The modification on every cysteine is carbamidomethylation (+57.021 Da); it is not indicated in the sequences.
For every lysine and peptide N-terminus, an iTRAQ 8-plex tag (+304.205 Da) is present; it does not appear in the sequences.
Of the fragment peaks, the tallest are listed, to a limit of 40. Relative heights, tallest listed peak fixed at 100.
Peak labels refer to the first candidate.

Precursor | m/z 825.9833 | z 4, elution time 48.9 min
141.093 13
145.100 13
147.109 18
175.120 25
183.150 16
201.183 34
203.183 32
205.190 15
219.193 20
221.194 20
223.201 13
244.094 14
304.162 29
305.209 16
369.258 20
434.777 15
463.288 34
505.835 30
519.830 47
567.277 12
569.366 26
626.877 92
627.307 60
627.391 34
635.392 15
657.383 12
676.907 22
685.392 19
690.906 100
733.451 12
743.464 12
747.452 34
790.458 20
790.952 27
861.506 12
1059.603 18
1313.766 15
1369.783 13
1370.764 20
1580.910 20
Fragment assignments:
m/z 175.120: y1
m/z 244.094: internal-DQ
m/z 304.162: y2
m/z 305.209: tag ion
m/z 369.258: b1++
m/z 434.777: b2++
m/z 463.288: b3++
m/z 519.830: b4++
m/z 569.366: b5++
m/z 626.877: b6++
m/z 627.307: y5
m/z 685.392: y10++
m/z 690.906: b7++
m/z 747.452: b8++
m/z 790.458: y12++
m/z 861.506: b10++
m/z 1059.603: y6
m/z 1369.783: y10
Proposed peptides:
  KMGLVDQLVEPLGPGVKPPEER (confidence 99%)
Elemental formula: C127[13C]21H250N37[15N]3O41S
Intensity explained: 58%
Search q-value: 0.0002
Observed mass: 3299.904 Da
Stretches of unproven order: V9-E10, P11-L12, G13-V16, P18-E20

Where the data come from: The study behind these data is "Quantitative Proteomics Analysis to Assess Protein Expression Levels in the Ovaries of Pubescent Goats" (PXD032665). The sample was obtained from Capra hircus. Sample details: strain: Anhui white goat; material: ovary; itraq mix: prepubertal and pubertal ovaries. The peptides result from digestion with trypsin. Spectrometer: Q Exactive HF.